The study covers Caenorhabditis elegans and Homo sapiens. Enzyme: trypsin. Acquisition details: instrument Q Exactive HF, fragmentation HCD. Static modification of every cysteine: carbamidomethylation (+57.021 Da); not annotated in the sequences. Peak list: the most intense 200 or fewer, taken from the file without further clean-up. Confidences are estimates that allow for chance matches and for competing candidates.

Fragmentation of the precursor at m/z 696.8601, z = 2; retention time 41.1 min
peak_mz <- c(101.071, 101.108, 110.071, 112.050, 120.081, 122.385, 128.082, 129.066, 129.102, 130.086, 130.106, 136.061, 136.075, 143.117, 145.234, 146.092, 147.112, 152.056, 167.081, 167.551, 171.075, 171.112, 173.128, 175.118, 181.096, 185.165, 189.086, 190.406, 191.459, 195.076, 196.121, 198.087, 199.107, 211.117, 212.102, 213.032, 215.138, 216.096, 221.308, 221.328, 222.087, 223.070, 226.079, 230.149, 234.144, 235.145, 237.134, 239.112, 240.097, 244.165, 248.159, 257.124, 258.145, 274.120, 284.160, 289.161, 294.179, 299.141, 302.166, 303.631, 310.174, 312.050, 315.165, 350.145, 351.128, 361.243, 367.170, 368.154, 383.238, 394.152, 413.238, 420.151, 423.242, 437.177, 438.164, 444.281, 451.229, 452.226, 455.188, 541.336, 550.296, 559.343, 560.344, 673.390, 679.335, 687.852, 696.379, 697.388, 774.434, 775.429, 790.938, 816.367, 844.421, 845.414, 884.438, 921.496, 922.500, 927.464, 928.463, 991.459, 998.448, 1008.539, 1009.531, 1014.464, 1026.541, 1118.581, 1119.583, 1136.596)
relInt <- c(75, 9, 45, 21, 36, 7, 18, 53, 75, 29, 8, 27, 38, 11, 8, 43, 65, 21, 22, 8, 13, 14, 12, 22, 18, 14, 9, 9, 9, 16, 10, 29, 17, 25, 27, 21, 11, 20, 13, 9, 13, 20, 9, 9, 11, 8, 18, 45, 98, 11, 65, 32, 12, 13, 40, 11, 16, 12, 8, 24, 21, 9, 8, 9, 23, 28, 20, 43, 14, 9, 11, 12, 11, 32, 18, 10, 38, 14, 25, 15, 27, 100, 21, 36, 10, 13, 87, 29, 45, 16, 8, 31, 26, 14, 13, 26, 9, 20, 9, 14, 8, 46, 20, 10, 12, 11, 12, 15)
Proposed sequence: QQQSFTNPTLTK
Assignment confidence: 0.99
PTMs: none; Chemical formula: C60H97N17O21; Theoretical neutral mass: 1391.7045 Da; Intensity explained: 49%; Bond coverage: 9 of 11; From protein: Peroxisomal membrane protein PEX13 (PEX13, Q92968); Protein positions: 351-362; Protein's organism: Homo sapiens
Matched peaks: 101.071 a1, 101.108 K immonium, 120.081 F immonium, 129.102 y1-H2O, 130.086 y1-NH3, 130.106 y1-H2O M+1, 147.112 y1, 171.112 internal PT-CO, 181.096 internal PT-H2O, 198.087 internal QS-H2O, 199.107 internal PT, 212.102 internal NP, 215.138 internal TL, 216.096 internal QS, 230.149 y2-H2O, 239.112 b2-H2O, 240.097 b2-NH3, 248.159 y2, 257.124 b2, 361.243 y3, 367.170 b3-H2O, 368.154 b3-NH3, 413.238 internal PTLT, 444.281 y4-H2O, 455.188 b4-NH3, 541.336 y5-H2O, 559.343 y5, 560.344 y5 M+1, 673.390 y6, 687.852 p-H2O²⁺, 774.434 y7, 816.367 b7-H2O, 921.496 y8, 922.500 y8 M+1, 1008.539 y9, 1014.464 b9-H2O, 1118.581 y10-H2O, 1119.583 y10-H2O M+1, 1136.596 y10